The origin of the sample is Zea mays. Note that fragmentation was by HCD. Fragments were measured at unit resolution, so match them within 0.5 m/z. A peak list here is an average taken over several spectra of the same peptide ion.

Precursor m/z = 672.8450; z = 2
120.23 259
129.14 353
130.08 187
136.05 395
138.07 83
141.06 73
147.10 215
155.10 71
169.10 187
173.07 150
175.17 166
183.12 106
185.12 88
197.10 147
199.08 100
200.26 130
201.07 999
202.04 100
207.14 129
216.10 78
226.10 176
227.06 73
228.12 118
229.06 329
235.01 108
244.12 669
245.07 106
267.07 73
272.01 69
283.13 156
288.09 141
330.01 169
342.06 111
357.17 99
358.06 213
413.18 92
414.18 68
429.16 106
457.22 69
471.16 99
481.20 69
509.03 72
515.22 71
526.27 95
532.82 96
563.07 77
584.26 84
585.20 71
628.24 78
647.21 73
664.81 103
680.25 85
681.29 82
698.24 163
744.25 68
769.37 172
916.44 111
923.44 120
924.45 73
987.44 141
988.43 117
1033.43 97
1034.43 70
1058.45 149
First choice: DLEAM[Oxidation]ANLNIPK (secure, 99%)
Molecular formula: C57H97N15O20S
Bond coverage: 10 of 11
Ion assignments: 129.14 (y1-H2O), 147.10 (y1), 201.07 (a2), 226.10 (y2-H2O), 229.06 (b2), 244.12 (y2), 330.01 (a3), 357.17 (y3), 358.06 (b3), 429.16 (b4), 471.16 (y4), 584.26 (y5), 647.21 (b6), 698.24 (y6), 744.25 (b7-NH3), 769.37 (y7), 916.44 (y8), 987.44 (y9)